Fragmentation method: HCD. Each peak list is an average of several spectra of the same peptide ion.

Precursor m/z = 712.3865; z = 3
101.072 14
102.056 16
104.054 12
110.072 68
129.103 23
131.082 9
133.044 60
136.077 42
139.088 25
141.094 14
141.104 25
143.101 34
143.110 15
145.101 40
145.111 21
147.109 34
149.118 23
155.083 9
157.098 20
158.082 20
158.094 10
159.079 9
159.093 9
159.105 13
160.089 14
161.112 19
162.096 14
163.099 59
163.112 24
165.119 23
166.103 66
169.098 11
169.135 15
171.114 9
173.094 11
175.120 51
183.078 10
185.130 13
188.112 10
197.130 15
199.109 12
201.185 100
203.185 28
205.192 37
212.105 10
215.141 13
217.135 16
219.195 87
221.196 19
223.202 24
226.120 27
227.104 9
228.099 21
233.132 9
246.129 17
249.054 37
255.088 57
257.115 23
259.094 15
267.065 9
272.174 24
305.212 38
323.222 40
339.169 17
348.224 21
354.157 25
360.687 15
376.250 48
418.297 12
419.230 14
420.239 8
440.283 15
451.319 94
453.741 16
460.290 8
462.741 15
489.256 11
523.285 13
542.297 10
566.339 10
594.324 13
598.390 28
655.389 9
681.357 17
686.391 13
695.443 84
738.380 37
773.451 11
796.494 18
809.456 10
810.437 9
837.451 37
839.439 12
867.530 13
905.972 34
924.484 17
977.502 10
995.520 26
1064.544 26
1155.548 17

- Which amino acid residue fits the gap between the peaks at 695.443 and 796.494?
  The gap comes to 101.051. The residue that fits is threonine (T), residue mass 101.048.

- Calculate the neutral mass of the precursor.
  The neutral mass is 2134.138 Da, from (m/z − 1.00728) × 3.

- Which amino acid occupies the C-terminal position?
  K, that is, lysine.

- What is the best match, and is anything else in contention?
  (+304.21)-AM(+15.99)ASGVSAC(+57.02)LATPFK(+304.21)
Estimated confidence: 0.99
Lower-ranked matches: none

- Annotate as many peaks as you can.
  imm M 104.05 | imm C(cam) 133.04 | tag ion 305.21 | y3++ 348.22 | b1 376.25 | y1 451.32 | b2 523.29 | b3 594.32 | y2 598.39 | b4 681.36 | y3 695.44 | b5 738.38 | b6-CH4SO 773.45 | y4 796.49 | a6 809.46 | b6 837.45 | y5 867.53 | b7 924.48 | b8-H2O 977.50 | b8 995.52 | b9 1155.55

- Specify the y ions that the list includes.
  y1, y2, y3, y4 and y5.